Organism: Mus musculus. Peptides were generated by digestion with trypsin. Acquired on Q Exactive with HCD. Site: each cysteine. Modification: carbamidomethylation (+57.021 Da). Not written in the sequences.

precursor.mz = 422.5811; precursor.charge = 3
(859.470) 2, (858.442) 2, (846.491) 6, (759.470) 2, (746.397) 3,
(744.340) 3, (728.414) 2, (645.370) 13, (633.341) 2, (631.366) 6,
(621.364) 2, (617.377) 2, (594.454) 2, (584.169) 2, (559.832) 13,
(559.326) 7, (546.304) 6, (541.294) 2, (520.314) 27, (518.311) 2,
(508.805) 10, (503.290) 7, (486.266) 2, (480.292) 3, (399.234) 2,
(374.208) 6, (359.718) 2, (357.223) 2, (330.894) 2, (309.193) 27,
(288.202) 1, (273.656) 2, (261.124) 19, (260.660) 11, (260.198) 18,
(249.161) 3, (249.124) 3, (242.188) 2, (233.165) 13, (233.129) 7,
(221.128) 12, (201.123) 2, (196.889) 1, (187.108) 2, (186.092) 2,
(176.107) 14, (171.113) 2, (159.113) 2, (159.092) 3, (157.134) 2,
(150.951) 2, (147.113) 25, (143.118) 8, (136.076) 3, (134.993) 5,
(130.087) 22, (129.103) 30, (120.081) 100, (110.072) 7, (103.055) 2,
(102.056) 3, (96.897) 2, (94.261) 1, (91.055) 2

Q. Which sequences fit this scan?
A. FIREVTPYIK
Match probability: 99%

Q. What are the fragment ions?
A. 102.056: imm E; 120.081: imm F; 129.103: y1-H2O; 130.087: y1-NH3; 136.076: imm Y; 147.113: y1; 201.123: VT internal; 233.129: PY-CO internal; 233.165: a2; 242.188: y2-H2O; 260.198: y2; 260.660: y4²⁺; 261.124: PY internal; 273.656: b4²⁺; 374.208: PYI internal; 399.234: IRE internal; 486.266: REVT internal; 503.290: y8²⁺; 518.311: a4; 520.314: y4; 546.304: b4; 559.832: y9²⁺; 617.377: a5; 621.364: y5; 645.370: b5; 728.414: b6-H2O

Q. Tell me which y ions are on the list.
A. y1, y2, y4, y5, y8 and y9.

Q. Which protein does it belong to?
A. Beta-2-syntrophin (Sntb2, Q61235), residues 176 to 185.

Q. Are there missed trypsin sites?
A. The enzyme failed to cut after R3, giving a count of 1.

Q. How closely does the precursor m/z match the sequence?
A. From the calculated m/z, 422.5799, an error of +2.8 ppm follows.